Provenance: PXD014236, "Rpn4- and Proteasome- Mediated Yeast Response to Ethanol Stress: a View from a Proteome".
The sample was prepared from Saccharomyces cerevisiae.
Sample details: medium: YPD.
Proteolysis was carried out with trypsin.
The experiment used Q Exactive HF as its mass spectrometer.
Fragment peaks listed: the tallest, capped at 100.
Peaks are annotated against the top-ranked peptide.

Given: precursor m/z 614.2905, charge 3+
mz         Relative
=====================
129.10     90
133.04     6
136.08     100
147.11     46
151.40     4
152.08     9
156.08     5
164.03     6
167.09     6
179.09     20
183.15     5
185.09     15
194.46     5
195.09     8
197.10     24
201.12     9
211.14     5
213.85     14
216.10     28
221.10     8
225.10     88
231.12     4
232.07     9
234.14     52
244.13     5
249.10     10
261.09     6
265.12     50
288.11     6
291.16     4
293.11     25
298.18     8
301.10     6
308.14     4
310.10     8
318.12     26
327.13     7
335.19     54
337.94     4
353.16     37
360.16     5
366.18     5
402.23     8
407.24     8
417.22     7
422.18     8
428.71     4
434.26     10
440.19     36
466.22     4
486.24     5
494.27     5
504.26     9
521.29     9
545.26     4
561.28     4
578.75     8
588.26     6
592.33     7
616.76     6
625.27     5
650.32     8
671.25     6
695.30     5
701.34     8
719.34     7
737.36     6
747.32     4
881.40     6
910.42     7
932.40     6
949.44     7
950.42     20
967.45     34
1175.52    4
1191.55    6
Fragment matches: 129.10 [y1-H2O], 133.04 [imm C(cam)], 147.11 [y1], 216.10 [b2], 234.14 [y2], 298.18 [internal SPI], 335.19 [y3], 353.16 [b3], 422.18 [b4-H2O], 428.71 [b8-H2O^2], 434.26 [y4], 440.19 [b4], 466.22 [b9^2], 521.29 [y5], 545.26 [b11^2], 592.33 [y6], 616.76 [b12-NH3^2], 625.27 [b12^2], 650.32 [b6], 695.30 [b14-H2O^2], 701.34 [y14^2], 719.34 [b7-H2O], 737.36 [b7], 910.42 [y9], 949.44 [y10-H2O], 950.42 [y10-NH3], 967.45 [y10], 1191.55 [y12]
Candidates, best first:
1. SQHSPISHGSAC[+57.0215]ASVTSK (prob. 99%)
Modified residues: carbamidomethylation on C12 | Chemical formula: C74H121N25O28S | Monoisotopic mass: 1839.8534 Da | Explained intensity: 46% | Neutral mass: 1839.850 Da | Termini: one end was not made by the enzyme | Order not fixed by the main ion series: S1-Q2, P5-I6, S10-A11